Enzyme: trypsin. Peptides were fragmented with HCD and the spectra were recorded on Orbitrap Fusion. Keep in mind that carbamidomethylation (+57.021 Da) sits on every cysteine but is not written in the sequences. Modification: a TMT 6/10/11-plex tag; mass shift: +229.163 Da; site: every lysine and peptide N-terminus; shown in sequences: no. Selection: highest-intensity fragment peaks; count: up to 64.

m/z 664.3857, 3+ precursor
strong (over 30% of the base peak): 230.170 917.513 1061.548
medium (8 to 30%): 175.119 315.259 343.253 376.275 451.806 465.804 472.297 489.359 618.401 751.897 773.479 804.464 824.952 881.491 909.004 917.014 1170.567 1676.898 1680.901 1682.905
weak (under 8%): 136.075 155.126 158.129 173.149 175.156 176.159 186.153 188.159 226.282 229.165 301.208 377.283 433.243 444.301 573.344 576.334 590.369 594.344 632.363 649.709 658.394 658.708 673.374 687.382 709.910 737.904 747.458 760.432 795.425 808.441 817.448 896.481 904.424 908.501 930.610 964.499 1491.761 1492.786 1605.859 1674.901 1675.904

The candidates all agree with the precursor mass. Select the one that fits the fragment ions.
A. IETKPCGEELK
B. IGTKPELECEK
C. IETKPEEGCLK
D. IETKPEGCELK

Pick A, IETKPCGEELK.

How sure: almost certain
Identified fragments:
230.17	tag ion
1061.55	y7
376.28	y1
472.30	b2
465.80	b4 2+
489.36	y2
343.25	b1
315.26	a1
751.90	b9 2+
824.95	y10 2+
804.46	y5
618.40	y3
760.43	y9 2+
687.38	b8 2+
573.34	b3
964.50	y6
808.44	b10 2+
709.91	y8 2+
658.71	precursor-NH3 3+
594.34	b6 2+
444.30	a2
930.61	b4